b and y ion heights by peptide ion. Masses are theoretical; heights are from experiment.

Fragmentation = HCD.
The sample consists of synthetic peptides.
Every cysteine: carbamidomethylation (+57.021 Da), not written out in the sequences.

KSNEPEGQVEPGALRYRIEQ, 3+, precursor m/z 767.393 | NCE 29
147.076 (14) y1
216.134 (5) b2
330.177 (3) b3
459.220 (14) b4
485.235 (1) b9++
545.304 (2) y4
556.273 (2) b5
601.836 (42) y10++
666.357 (5) y11++
685.315 (3) b6
708.367 (1) y5
715.891 (8) y12++
779.920 (4) y13++
808.431 (17) y14++
870.395 (4) b8
872.952 (8) y15++
878.437 (1) b16++
921.479 (100) y16++
969.464 (2) b9
986.000 (11) y17++
1043.022 (15) y18++
1077.551 (5) b19++
1086.538 (37) y19++
1098.506 (5) b10
1202.664 (2) y10

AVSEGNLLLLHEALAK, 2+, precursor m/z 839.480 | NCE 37
147.113 (37) y1
171.113 (89) b2
218.150 (52) y2
258.145 (30) b3
331.234 (17) y3
387.187 (4) b4
402.271 (50) y4
444.209 (4) b5
504.316 (2) y9++
531.314 (45) y5
558.252 (8) b6
560.858 (2) y10++
646.390 (3) y12++
668.373 (100) y6
671.336 (15) b7
754.428 (4) y14++
766.428 (4) b15++
781.457 (69) y7
784.420 (5) b8
894.541 (68) y8
897.504 (4) b9
1007.625 (58) y9
1120.709 (17) y10
1147.647 (3) b11
1234.752 (9) y11
1276.690 (5) b12
1291.773 (19) y12
1347.727 (5) b13
1420.816 (4) y13
1460.811 (2) b14
1507.848 (12) y14

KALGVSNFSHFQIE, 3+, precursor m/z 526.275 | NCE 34
148.060 (100) y1
200.139 (5) b2
261.145 (18) y2
278.676 (1) b6++
313.223 (6) b3
370.245 (8) b4
389.203 (1) y3
409.232 (1) b8++
469.313 (14) b5
521.277 (30) b10++
536.271 (1) y4
556.345 (3) b6
594.812 (28) b11++
658.841 (51) b12++
670.388 (5) b7
673.330 (1) y5
715.383 (4) b13++
760.362 (2) y6
817.457 (2) b8
904.489 (5) b9
907.431 (1) y7
1041.548 (3) b10
1188.616 (2) b11